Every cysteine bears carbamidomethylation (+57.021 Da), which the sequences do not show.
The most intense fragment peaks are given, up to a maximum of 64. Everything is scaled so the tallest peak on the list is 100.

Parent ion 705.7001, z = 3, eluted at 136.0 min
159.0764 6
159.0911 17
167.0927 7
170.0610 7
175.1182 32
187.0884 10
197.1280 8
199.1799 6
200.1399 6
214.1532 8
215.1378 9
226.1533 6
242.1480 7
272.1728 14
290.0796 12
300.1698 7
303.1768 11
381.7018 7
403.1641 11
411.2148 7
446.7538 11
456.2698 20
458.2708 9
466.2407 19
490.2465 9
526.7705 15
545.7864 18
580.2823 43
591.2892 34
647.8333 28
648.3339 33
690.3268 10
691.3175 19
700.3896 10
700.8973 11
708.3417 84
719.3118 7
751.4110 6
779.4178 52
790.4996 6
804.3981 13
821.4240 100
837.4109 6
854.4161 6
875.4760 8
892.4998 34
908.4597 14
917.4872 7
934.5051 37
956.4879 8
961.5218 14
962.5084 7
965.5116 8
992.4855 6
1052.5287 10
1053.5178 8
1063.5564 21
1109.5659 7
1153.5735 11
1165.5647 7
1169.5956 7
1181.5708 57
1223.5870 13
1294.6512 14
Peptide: WLRPPEICEILQNYQR
Certainty: almost certain, 99%
Next best: -
PTMs: only the fixed ones; Calculated mass: 2114.0731 Da; Error: +2.5 ppm; Explained intensity: 79%; Observed mass: 2114.078 Da
Ions assigned:
159.0764 6 none
159.0911 17 immonium W
167.0927 7 none
170.0610 7 none
175.1182 32 y1
187.0884 10 none
197.1280 8 none
199.1799 6 none
200.1399 6 none
214.1532 8 LQ-CO internal
215.1378 9 none
226.1533 6 none
242.1480 7 LQ internal
272.1728 14 a2
290.0796 12 CE internal
300.1698 7 b2
303.1768 11 y2
381.7018 7 b6-NH3²⁺
403.1641 11 EIC internal
411.2148 7 y6²⁺
446.7538 11 b7²⁺
456.2698 20 b3
458.2708 9 none
466.2407 19 y3
490.2465 9 none
526.7705 15 b8²⁺
545.7864 18 none
580.2823 43 y4
591.2892 34 b9²⁺
647.8333 28 b10²⁺
648.3339 33 b10²⁺ isotope
690.3268 10 none
691.3175 19 y5-NH3
700.3896 10 none
700.8973 11 none
708.3417 84 y5
719.3118 7 none
751.4110 6 none
779.4178 52 b6
790.4996 6 none
804.3981 13 y6-NH3
821.4240 100 y6
837.4109 6 none
854.4161 6 none
875.4760 8 b7-NH3
892.4998 34 b7
908.4597 14 y14²⁺
917.4872 7 y7-NH3
934.5051 37 y7
956.4879 8 y15-NH3²⁺
961.5218 14 none
962.5084 7 none
965.5116 8 none
992.4855 6 none
1052.5287 10 b8
1053.5178 8 none
1063.5564 21 y8
1109.5659 7 none
1153.5735 11 a9
1165.5647 7 none
1169.5956 7 none
1181.5708 57 b9
1223.5870 13 y9
1294.6512 14 b10

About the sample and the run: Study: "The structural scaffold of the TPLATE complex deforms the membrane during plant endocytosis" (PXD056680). Organism(s): Arabidopsis thaliana. Enzyme: trypsin.